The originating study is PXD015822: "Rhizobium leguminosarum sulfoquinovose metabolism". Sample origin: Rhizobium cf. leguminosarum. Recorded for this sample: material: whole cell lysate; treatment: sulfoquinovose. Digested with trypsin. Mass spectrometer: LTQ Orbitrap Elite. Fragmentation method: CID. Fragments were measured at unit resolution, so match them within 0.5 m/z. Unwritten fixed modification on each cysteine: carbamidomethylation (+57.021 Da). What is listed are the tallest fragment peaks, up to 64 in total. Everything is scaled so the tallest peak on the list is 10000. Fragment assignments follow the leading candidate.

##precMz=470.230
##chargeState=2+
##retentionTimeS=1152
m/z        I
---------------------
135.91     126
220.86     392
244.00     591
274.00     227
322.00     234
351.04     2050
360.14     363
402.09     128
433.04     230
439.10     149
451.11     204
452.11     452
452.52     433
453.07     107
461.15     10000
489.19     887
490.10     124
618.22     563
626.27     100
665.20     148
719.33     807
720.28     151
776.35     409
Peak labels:
402.09 y3
489.19 y4
618.22 y5
719.33 y6
360.14 y6++
776.35 y7
220.86 b2
322.00 b3
451.11 b4
351.04 y6-H2O++
433.04 b4-H2O
461.15 precursor-H2O++
490.10 y4 13C
720.28 y6 13C
Assignment: YGTESNIR, probability 0.99
Mods: none
Calculated monoisotopic mass: 938.4458 Da
Share of listed intensity explained: 88%
Cleavages seen: 5 of 7
Order not fixed by the main ion series: N6-R8